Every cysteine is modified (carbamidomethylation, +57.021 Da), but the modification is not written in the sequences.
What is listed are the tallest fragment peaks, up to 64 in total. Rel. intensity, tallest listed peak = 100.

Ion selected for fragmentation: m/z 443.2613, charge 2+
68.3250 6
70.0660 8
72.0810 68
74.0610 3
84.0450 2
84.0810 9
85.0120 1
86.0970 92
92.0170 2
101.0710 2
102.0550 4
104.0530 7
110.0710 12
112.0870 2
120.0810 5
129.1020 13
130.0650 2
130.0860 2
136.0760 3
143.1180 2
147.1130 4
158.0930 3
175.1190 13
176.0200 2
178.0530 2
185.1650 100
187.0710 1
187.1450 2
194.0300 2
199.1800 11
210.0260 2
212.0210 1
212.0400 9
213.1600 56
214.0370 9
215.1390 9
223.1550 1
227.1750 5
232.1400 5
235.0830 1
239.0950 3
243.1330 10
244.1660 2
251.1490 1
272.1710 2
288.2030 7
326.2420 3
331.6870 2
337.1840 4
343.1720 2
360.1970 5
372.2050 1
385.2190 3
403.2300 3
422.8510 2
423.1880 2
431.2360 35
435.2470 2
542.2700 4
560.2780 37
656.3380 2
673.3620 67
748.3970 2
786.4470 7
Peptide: VLLEAQGR
P(correct): 0.99
Other contenders: none found
Mods: none | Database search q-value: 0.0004 | Measured neutral mass: 884.508 Da | Order taken from the database: none
Marked peaks: imm V 72.0810, imm E-H2O 84.0450, imm L/I 86.0970, imm Q 101.0710, imm E 102.0550, imm R-NH3 112.0870, y_1-NH3 158.0930, y_1 175.1190, a_2 185.1650, internal LL-CO 199.1800, b_2 213.1600, internal LE-CO 215.1390, internal LL 227.1750, y_2 232.1400, internal LE 243.1330, b_3 326.2420, y_6^2 337.1840, y_3-NH3 343.1720, y_3 360.1970, y_4 431.2360, y_5-H2O 542.2700, y_5 560.2780, y_6-NH3 656.3380, y_6 673.3620, y_7 786.4470

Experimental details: Derived from Arabidopsis thaliana. The proteins underwent trypsin digestion.